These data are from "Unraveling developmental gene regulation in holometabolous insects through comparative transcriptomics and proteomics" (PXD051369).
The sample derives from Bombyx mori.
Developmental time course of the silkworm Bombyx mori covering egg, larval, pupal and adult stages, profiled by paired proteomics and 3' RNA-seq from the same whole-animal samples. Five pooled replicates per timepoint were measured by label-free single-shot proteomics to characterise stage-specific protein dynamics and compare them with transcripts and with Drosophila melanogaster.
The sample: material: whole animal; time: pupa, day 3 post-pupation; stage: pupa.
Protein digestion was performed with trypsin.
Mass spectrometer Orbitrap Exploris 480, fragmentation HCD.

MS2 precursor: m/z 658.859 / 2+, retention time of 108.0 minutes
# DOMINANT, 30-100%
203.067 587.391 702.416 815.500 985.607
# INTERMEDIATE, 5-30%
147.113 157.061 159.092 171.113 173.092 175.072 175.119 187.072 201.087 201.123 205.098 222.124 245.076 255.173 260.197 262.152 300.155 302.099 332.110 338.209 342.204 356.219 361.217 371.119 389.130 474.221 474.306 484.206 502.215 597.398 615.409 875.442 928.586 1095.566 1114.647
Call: SDEGLLDIIVSR
Confidence in the match: very strong
Mods: none | Molecular formula: C56H97N15O21 | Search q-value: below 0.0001
Explained peaks: 175.119: y1+, 262.152: y2+, 361.217: y3+, 474.306: y4+, 587.391: y5+, 702.416: y6+, 815.500: y7+, 928.586: y8+, 985.607: y9+, 1114.647: y10+, 203.067: b2+, 332.110: b3+, 389.130: b4+, 502.215: b5+, 371.119: b4-H2O+, 484.206: b5-H2O+, 175.072: a2+, 474.221: a5+, 171.113: internal-GL, 187.072: internal-EG, 245.076: internal-DE, 300.155: internal-EGL, 302.099: internal-DEG, 342.204: internal-LLD